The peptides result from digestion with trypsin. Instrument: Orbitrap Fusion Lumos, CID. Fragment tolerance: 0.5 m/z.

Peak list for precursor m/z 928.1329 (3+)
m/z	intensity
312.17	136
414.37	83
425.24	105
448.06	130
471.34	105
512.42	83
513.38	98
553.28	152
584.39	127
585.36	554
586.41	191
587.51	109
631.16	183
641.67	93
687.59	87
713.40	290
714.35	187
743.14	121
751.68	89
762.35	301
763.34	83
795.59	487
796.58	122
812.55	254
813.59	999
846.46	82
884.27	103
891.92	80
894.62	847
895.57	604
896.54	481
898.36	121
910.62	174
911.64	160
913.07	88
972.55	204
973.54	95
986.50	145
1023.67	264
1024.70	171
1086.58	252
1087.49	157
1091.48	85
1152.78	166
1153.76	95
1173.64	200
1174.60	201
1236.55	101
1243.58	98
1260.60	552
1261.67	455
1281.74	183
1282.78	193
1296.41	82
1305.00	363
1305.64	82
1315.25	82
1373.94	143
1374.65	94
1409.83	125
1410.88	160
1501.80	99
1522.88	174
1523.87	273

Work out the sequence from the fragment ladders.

Given a precursor m/z of 928.1329 and a charge of 3+, the neutral mass equals 2781.377 Da.

y ions in order from the C-terminus, measured from water plus a proton (19.018):
y2 312.17: +293.15 = a gap consistent with H + R
y3 425.24: +113.07 = L/I
y4 553.28: +128.04 = Q
y5 713.40: +160.12 = C(+57.02)
y6 812.55: +99.15 = V
y7 972.55: +160.00 = C(+57.02)
y8 1086.58: +114.03 = N
y9 1173.64: +87.06 = S
y10 1260.60: +86.96 = S
y12 1501.80: +241.20 = a gap consistent with L/I + Q
Final y -> MH+: 1280.58 = an unassigned stretch

b series (read from the N-terminus; start 1.007, a proton):
b2 471.34: +470.33 = a gap consistent with L/I + Q, after taking off the terminal +229.16
b3 585.36: +114.02 = N
b5 795.59: +210.23 = a gap consistent with L/I + P
b6 894.62: +99.03 = V
b7 1023.67: +129.05 = E
b8 1152.78: +129.11 = E
b9 1281.74: +128.96 = E
b10 1409.83: +128.09 = Q
b11 1522.88: +113.05 = L/I

That gives [gap 470.33]N[gap 210.23]VEEEQLSSNC(cam)VC(cam)QL[gap 293.15]; these steps do not settle the rest. Each L may be isoleucine.

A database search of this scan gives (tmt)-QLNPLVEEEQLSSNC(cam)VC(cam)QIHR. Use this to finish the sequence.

The gap of 470.33 is (tmt)-QL, calculated 470.306.
The gap of 210.23 is PL, calculated 210.137.
The gap of 293.15 is HR, calculated 293.160.
Whole peptide: calculated 2781.374 Da, measured 2781.377.

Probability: 99%
Interpreted peaks:
  312.17 y2
  425.24 y3
  553.28 y4
  713.40 y5
  812.55 y6
  972.55 y7
  1086.58 y8
  1173.64 y9
  1260.60 y10
  631.16 y10^2
  687.59 y11^2
  1501.80 y12
  751.68 y12^2
  471.34 b2
  585.36 b3
  795.59 b5
  894.62 b6
  1023.67 b7
  1152.78 b8
  1281.74 b9
  1409.83 b10
  1522.88 b11
  762.35 b11^2
  1305.00 b20^2
  1243.58 y10-NH3
  586.41 b3 13C
  796.58 b5 13C
  895.57 b6 13C
  973.54 y7 13C
  1024.70 b7 13C
  1087.49 y8 13C
  1153.76 b8 13C
  1261.67 y10 13C